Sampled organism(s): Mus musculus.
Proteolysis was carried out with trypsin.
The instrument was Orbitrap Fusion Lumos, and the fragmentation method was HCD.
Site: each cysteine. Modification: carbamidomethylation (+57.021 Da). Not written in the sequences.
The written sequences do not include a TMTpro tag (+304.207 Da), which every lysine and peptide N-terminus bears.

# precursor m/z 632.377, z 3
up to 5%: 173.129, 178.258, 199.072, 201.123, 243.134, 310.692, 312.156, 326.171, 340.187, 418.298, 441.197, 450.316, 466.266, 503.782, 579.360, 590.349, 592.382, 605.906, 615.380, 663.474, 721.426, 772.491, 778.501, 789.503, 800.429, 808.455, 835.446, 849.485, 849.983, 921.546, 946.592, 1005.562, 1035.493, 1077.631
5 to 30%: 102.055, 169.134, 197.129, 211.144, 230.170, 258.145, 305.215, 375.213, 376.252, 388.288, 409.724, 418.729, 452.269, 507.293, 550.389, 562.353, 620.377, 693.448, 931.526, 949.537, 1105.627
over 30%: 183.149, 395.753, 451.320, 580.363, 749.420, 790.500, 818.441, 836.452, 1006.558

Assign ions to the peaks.
- y1 +K, 451.320
- y2 +E, 580.363
- y3 +L, 693.448
- y4 +P, 790.500
- y4^2, 395.753
- y6 +GV, 946.592
- b1 +A, 376.252
- b2 +M, 507.293
- b3 +L, 620.377
- b4 +E, 749.420
- b5 +S, 836.452
- b6 +I, 949.537
- b7 +G, 1006.558
- b8 +V, 1105.627
- y2-18, 562.353
- y4-18, 772.491
- b5-18, 818.441
- b6-18, 931.526
- a3, 592.382
- a4, 721.426
- a5, 808.455
- a6, 921.546
- a8, 1077.631
- internal-VP-28, 169.134
- internal-SI-28, 173.129
- internal-PL-28, 183.149
- internal-VP, 197.129
- internal-SI, 201.123
- internal-PL, 211.144
- internal-LE, 243.134
- internal-SIG, 258.145
- internal-PLE, 340.187
- E immonium, 102.055
- tag ion, 305.215

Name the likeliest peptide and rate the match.
AMLESIGVPLEK
Assignment confidence: high
Also possible: none in contention